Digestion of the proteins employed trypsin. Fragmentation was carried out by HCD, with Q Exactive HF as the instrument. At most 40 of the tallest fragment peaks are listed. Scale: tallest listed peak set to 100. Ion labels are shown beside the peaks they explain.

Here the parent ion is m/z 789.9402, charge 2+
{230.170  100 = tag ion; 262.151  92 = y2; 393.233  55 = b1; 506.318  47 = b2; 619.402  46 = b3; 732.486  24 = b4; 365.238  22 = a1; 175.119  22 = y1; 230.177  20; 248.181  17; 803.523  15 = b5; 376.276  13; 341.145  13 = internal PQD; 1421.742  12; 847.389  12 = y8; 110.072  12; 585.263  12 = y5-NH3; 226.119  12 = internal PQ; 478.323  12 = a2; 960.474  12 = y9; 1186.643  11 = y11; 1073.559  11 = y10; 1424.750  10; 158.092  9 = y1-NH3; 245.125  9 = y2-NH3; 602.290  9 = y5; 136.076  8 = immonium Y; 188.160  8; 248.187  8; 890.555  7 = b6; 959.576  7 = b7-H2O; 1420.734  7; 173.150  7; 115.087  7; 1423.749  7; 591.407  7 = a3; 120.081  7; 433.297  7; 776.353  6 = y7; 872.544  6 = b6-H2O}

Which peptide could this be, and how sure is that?
(tmt)-YLLLASSPQDSR (near certain, 99%)

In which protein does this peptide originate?
TBC1 domain family member 17 (TBC1D17, Q9HA65), residues 171 to 182.

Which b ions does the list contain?
b1, b2, b3, b4, b5 and b6.

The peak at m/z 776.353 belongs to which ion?
The ion observed at m/z 776.353 is y7. It represents the last 7 residues (SSPQDSR), charge 1+.